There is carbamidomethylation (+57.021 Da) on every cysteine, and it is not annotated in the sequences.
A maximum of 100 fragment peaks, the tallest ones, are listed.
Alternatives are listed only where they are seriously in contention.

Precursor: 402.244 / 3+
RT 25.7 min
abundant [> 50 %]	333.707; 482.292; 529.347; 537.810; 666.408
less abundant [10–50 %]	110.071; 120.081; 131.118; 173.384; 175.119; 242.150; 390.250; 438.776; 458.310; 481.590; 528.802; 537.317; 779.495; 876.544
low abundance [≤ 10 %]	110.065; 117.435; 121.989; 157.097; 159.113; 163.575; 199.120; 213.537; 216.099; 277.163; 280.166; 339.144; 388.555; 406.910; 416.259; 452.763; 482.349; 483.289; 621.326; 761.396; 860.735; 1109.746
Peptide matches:
#1 IQSPLHAGIIR: 99%
Elemental formula: C54H93N17O14
Bond coverage: 7 of 10
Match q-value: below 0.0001
From protein: Flippase-like domain-containing protein (FEAC_13760, A0A0D8FVA0)
Protein positions: 234-244
Protein's organism: Ferrimicrobium acidiphilum
Observed mass: 1203.710 Da
Peak annotations: 537.810 = y10-NH3^2, 482.292 = y9^2, 529.347 = y5, 666.408 = y6, 333.707 = y6^2, 438.776 = y8^2, 458.310 = y4, 110.071 = Imm-H, 537.317 = y10-H2O^2, 876.544 = y8, 779.495 = y7, 242.150 = b2, 175.119 = y1, 390.250 = y7^2, 216.099 = int. QS

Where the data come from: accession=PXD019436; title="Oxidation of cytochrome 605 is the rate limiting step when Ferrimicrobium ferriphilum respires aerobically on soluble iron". The biological source of the sample is Ferrimicrobium acidiphilum DSM 19497. Sample conditions: strain: DSM 19497; material: cells. Digest: trypsin. These are HCD spectra acquired on Orbitrap Fusion.